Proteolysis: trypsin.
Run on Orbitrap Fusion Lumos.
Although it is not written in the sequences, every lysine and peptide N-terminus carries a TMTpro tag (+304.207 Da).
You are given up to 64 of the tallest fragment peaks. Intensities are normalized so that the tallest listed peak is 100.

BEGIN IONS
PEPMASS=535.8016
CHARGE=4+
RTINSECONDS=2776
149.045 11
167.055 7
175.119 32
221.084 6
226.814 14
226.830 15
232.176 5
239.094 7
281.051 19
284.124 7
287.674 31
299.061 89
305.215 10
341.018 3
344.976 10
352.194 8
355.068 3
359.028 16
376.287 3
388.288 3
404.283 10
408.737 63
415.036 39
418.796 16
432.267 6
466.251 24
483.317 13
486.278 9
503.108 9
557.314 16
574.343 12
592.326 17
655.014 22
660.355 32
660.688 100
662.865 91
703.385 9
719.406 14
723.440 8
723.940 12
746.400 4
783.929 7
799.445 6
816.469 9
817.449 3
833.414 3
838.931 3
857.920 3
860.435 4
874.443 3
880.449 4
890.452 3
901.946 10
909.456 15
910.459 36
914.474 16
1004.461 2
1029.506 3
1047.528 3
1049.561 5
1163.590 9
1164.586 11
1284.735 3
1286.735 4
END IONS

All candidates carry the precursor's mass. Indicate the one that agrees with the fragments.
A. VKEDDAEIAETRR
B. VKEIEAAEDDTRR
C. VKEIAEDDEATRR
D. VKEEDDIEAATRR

D, peptide VKEEDDIEAATRR.

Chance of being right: 0.99
Interpreted peaks: 175.119 y1, 287.674 y5++, 305.215 cleaved tag, 352.194 y6++, 376.287 a1, 404.283 b1, 408.737 y7++, 418.796 b2++, 432.267 y3, 466.251 y8++, 483.317 b3++, 486.278 y4-NH3, 557.314 y5-NH3, 574.343 y5, 662.865 b6++, 703.385 y6, 719.406 b7++, 783.929 b8++, 799.445 y7-NH3, 816.469 y7, 914.474 y8-NH3